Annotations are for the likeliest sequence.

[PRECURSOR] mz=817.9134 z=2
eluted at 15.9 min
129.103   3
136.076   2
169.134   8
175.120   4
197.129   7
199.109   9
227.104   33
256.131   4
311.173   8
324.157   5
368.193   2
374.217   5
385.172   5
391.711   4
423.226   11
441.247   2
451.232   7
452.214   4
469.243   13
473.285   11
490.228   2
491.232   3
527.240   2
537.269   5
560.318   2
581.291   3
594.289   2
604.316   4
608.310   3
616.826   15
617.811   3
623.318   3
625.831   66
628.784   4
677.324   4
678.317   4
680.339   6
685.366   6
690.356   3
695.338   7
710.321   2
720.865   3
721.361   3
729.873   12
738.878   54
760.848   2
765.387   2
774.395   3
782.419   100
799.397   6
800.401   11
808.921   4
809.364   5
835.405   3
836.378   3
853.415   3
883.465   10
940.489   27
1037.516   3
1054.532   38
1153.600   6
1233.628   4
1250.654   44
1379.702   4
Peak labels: 175.120 is y(1)+ | 374.217 is y(3)+ | 473.285 is y(4)+ | 685.366 is y(6)+ | 782.419 is y(7)+ | 883.465 is y(8)+ | 940.489 is y(9)+ | 1054.532 is y(10)+ | 1153.600 is y(11)+ | 1250.654 is y(12)+ | 625.831 is y(12)++ | 1379.702 is y(13)+ | 690.356 is y(13)++ | 738.878 is y(14)++ | 774.395 is y(15)++ | 256.131 is b(3)+ | 385.172 is b(4)+ | 581.291 is b(6)+ | 695.338 is b(7)+ | 853.415 is b(9)+ | 765.387 is y(7)-NH3+ | 1233.628 is y(12)-NH3+ | 616.826 is y(12)-H2O++ | 729.873 is y(14)-H2O++ | 677.324 is b(7)-H2O+ | 678.317 is b(7)-NH3+ | 835.405 is b(9)-H2O+ | 836.378 is b(9)-NH3+ | 169.134 is internal-PV-CO | 197.129 is internal-PV | 199.109 is internal-TP | 227.104 is internal-PE | 311.173 is internal-PVN | 324.157 is internal-PEP | 368.193 is internal-PVNG | 423.226 is internal-PEPV | 469.243 is internal-PVNGT | 537.269 is internal-PEPVN | 594.289 is internal-PEPVNG | 608.310 is internal-PPDVAQ
Ranking:
- SAPEPVNGTPPDVAQR [99%]
Modifications: none; Formula: C69H111N21O25; Share of listed intensity explained: 86%; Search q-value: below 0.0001; Source protein: Bifunctional chorismate mutase/prephenate dehydratase (DVU_0462, Q72EV6); Protein positions: 2-17; Organism: Nitratidesulfovibrio vulgaris; Measured neutral mass: 1633.812 Da

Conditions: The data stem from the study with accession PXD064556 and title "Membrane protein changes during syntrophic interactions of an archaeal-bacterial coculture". Species in the dataset: Nitratidesulfovibrio vulgaris str. Hildenborough and Methanococcus maripaludis S2. Conditions of this sample: material: whole cells; medium: CCMA medium, anaerobic, 37 °C; time: stationary phase. Protein cleavage by trypsin. The instrument in this experiment was Orbitrap Exploris 480; ions were fragmented by HCD.